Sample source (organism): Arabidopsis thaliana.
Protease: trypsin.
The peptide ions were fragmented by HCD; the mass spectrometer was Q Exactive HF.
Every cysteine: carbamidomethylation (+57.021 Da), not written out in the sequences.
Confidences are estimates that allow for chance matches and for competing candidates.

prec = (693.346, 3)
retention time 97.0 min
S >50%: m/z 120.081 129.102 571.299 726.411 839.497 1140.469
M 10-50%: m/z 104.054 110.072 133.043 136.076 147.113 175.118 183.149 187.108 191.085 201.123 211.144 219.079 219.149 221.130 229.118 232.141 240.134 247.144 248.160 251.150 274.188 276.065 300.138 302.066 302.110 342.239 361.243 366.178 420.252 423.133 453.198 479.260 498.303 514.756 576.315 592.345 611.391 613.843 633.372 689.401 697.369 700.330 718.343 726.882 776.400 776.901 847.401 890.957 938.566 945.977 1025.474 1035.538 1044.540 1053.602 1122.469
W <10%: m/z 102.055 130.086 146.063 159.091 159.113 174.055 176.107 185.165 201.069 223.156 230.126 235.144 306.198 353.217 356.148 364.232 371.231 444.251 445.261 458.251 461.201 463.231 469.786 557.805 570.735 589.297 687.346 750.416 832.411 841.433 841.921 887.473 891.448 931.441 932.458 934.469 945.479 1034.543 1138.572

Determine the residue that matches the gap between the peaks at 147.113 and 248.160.
Gap: 101.047 | Match: threonine (T) | Residue mass: 101.048

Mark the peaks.
147.113 y1+ +K, 248.160 y2+ +T, 361.243 y3+ +I, 498.303 y4+ +H, 611.391 y5+ +I, 306.198 y5++, 726.411 y6+ +D, 839.497 y7+ +L, 420.252 y7++, 938.566 y8+ +V, 469.786 y8++, 1053.602 y9+ +D, 371.231 b3+ +EKL, 589.297 b4+ +W[Dioxidation], 718.343 b5+ +E, 1140.469 b8+ +FCD, 570.735 b8++, 129.102 y1-H2O+, 130.086 y1-NH3+, 240.134 b2-H2O+, 353.217 b3-H2O+, 700.330 b5-H2O+, 847.401 b6-H2O+, 1122.469 b8-H2O+, 102.055 a1+, 687.346 precursor-H2O+++, 364.232 internal IHI, 366.178 internal DIH, 423.133 internal FCD, 461.201 internal LW[Dioxidation]E, 479.260 internal LDIH, 110.072 imm. H, 120.081 imm. F, 133.043 imm. C(cam), 159.091 imm. W

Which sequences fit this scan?
EKLW[Dioxidation]EFCDVLDIHITK (prob. 0.90)

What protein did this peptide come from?
DEK domain-containing chromatin-associated protein 3 (DEK3, Q9SUA1), residues 421 to 436; number of other genes with the same peptide: 4.

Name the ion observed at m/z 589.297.
m/z 589.297 corresponds to b4+, i.e. the first 4 residues (EKLW), charge 1+.